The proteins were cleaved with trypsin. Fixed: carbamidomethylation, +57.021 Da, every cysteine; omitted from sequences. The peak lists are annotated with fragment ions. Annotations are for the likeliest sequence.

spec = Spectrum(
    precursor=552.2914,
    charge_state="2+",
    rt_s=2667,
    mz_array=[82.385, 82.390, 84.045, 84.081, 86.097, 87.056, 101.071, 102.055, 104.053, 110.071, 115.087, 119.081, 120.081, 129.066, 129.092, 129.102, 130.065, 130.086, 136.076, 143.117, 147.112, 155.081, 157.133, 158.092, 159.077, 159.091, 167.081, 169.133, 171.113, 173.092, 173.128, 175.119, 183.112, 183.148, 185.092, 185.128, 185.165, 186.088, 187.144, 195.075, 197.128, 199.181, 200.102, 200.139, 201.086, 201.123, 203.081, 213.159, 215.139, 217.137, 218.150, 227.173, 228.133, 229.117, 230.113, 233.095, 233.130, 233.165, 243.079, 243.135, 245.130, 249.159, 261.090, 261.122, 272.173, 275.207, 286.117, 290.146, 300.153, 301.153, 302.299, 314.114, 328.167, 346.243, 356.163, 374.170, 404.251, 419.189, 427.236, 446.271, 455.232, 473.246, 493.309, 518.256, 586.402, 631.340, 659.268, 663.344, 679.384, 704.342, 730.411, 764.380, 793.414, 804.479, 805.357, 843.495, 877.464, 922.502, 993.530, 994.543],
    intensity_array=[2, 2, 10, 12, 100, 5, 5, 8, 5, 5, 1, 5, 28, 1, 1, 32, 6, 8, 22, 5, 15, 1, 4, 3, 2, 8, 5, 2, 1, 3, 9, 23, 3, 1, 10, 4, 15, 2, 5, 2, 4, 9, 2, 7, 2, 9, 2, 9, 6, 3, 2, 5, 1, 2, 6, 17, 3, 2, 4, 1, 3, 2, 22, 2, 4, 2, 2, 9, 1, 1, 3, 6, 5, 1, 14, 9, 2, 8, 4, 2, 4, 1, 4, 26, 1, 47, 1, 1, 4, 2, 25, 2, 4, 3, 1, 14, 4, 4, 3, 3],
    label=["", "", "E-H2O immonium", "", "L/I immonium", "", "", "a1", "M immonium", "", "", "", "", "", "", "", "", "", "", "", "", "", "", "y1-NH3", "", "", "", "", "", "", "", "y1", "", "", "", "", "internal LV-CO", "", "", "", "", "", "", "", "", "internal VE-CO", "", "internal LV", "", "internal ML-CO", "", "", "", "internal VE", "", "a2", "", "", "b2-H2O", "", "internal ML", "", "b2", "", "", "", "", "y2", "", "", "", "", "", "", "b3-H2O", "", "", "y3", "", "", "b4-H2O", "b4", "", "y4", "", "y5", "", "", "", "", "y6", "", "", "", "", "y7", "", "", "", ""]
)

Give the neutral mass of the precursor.
In daltons, 1102.568, from (m/z − 1.00728) × 2.

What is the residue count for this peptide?
Length: 9 residues.

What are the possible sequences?
EMLVIVEDR (confident)